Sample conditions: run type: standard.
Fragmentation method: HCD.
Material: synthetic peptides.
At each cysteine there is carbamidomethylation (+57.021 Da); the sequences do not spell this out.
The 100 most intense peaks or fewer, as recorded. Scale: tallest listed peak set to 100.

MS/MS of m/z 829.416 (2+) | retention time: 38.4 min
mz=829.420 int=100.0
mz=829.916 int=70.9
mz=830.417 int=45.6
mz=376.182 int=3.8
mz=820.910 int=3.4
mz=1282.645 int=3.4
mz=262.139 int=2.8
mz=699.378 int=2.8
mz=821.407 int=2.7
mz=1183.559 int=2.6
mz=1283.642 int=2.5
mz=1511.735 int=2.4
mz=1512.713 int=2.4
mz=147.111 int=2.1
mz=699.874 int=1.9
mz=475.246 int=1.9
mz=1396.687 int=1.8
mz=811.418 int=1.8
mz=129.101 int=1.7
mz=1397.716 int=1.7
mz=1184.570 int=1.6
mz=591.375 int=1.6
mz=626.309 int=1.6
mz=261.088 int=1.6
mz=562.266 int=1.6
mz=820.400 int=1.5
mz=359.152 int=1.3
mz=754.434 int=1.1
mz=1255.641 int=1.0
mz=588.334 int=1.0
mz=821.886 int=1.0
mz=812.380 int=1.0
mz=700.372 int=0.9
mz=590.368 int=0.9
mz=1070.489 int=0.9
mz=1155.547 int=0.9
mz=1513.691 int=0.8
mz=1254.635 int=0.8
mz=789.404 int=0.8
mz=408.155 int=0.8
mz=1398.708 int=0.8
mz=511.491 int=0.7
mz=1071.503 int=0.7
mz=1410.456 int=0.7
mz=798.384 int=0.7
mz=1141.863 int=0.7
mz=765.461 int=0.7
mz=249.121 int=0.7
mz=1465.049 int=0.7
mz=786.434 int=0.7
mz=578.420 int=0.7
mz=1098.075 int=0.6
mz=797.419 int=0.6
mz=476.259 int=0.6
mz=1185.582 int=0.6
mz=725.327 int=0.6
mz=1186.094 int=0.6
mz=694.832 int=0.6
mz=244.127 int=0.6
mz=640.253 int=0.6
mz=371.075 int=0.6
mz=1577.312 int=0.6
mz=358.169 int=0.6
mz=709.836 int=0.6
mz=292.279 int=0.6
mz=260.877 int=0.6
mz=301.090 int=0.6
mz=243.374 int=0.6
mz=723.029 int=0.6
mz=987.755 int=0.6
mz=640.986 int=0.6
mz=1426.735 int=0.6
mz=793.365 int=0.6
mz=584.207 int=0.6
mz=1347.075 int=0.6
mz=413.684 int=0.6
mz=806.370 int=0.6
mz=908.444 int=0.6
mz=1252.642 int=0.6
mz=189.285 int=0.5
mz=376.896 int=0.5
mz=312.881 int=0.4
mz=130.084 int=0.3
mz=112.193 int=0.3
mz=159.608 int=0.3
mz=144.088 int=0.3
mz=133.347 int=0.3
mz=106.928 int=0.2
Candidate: MEFLERTYLVNDK (99%)
Mods: none
Matched intensity: 16%
Measured neutral mass: 1656.817 Da
Order taken from the database: M1-E2, L4-R6, T7-Y8
Labelled peaks: 129.101 (y1-H2O), 130.084 (y1-NH3), 147.111 (y1), 244.127 (y2-H2O), 261.088 (b2), 262.139 (y2), 358.169 (y3-H2O), 359.152 (y3-NH3), 376.182 (y3), 408.155 (b3), 475.246 (y4), 588.334 (y5), 699.378 (y11^2), 699.874 (y11^2 13C), 700.372 (y11^2 13C2), 806.370 (b6), 820.400 (prec-H2O^2), 820.910 (prec-NH3^2), 821.407 (prec-NH3^2 13C), 1070.489 (b8), 1183.559 (b9), 1184.570 (b9 13C), 1185.582 (b9 13C2), 1282.645 (b10), 1283.642 (b10 13C), 1396.687 (b11), 1397.716 (y11), 1398.708 (y11 13C), 1511.735 (b12)